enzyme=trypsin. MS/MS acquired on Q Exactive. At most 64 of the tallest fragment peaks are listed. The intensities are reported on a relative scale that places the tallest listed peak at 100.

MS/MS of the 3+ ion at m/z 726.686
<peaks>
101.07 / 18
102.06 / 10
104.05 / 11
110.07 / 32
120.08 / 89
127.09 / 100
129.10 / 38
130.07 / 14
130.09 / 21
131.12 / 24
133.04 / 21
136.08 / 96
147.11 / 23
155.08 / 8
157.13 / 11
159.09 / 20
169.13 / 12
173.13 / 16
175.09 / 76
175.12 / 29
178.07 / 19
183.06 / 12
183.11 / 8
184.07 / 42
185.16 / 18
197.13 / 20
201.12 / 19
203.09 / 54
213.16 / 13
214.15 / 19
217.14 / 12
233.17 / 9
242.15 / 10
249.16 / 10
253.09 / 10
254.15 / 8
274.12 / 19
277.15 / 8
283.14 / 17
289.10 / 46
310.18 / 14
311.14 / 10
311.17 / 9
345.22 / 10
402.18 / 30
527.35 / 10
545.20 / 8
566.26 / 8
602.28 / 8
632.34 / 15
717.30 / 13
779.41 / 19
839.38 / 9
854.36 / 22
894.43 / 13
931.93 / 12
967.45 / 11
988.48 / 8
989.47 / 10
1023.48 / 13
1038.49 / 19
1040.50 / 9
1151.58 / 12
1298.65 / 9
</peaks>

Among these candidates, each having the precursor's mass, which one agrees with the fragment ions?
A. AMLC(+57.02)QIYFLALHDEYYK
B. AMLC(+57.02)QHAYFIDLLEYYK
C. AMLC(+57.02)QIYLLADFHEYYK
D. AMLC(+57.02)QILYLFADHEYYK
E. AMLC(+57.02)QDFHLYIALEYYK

A
Matched b and y ions: 12 for A, 6 for B, 7 for C, 7 for D and 6 for E.

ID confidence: 99%
Fragment ions:
136.08  Y immonium
120.08  F immonium
175.09  a(2)
203.09  b(2)
129.10  y(1)-18
110.07  H immonium
402.18  internal-LC(+57.02)Q
147.11  y(1)
854.36  y(6)
133.04  C(cam) immonium
130.09  y(1)-17
1038.49  y(8)
101.07  Q immonium
310.18  y(2)
717.30  y(5)
931.93  y(14)^2
1151.58  y(9)
104.05  M immonium
967.45  y(7)
102.06  E immonium
1298.65  y(10)
988.48  y(15)^2
545.20  internal-HDEY
602.28  y(4)